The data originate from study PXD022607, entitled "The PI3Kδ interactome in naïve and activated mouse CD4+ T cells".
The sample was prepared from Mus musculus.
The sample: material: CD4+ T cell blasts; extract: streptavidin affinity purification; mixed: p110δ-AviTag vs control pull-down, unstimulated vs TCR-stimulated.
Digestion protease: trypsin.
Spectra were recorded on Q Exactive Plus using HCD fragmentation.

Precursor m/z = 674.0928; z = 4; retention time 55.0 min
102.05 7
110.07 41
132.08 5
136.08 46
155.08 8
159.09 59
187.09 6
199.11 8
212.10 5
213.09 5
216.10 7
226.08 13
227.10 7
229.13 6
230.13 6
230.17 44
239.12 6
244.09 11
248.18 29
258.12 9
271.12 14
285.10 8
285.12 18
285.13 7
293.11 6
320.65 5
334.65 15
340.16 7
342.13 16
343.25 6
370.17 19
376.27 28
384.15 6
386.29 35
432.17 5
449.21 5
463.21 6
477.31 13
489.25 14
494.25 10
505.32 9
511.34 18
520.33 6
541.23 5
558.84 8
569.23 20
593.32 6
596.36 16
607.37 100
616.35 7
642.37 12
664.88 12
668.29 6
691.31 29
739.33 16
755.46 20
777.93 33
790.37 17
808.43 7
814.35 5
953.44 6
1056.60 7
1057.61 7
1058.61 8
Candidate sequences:
#1 HM(+15.99)FHVAWVDPEDPYK(+229.16)GYK(+229.16) (90%)
#2 H(+15.99)MFHVAWVDPEDPYK(+229.16)GYK(+229.16) (5%)
The fragments leave the site open.
Elemental formula: C121[13C]8H183N27[15N]2O32S; Calculated monoisotopic mass: 2692.3514 Da; Mass error: -3.4 ppm; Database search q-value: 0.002; Protein's organism: Mus musculus; Neutral mass: 2692.342 Da; Order not fixed by the main ion series: H1-M2, V8-D9, P10-E11, G16-Y17
Fragment ions, assuming the first:
102.05,immonium E
110.07,immonium H
136.08,immonium Y
159.09,immonium W
199.11,int. PE-28
213.09,int. DP
227.10,int. PE
230.13,int. AW-28
230.17,whole tag
258.12,int. AW
285.10,b2
285.12,b4^2
285.13,int. FH
334.65,b5^2
342.13,int. DPE
370.17,b6^2
376.27,y1
432.17,b3
463.21,b7^2
477.31,y4^2
494.25,int. HVAW
541.23,a4
558.84,y5^2
569.23,b4
596.36,y3
607.37,y6^2
664.88,y7^2
668.29,b5
739.33,b6
777.93,y9^2